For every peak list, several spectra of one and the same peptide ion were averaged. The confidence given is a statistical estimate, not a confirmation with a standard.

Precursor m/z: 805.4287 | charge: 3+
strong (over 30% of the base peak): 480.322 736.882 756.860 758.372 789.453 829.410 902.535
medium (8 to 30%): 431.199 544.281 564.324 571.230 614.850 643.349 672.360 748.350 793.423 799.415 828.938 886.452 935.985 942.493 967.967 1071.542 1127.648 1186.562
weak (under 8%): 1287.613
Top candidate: RPLLPPDLPQTDEIADVIGAFH
P(correct): 99%
Formula: C110H172N28O33
Bond coverage: 12 of 21
Protein match: Phosphoenolpyruvate carboxylase 1 (PEP1, P04711)
Organism: Zea mays
Assigned peaks: b8 at 902.535; y8 at 829.410; y14++ at 756.860; b7 at 789.453; b4 at 480.322; y7 at 758.372; b13++ at 736.882; b14++ at 793.423; y5 at 544.281; y4 at 431.199; y9 at 942.493; b15++ at 828.938; b11++ at 614.850; precursor-H2O+++ at 799.415; y6 at 643.349; b12++ at 672.360; y18++ at 967.967; y11 at 1186.562; b17++ at 935.985; y14-NH3++ at 748.350; int PQTDE at 571.230; b10 at 1127.648; b16++ at 886.452; b10++ at 564.324; y10 at 1071.542; y12 at 1287.613

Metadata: The material is from Zea mays. Fragmentation = CID.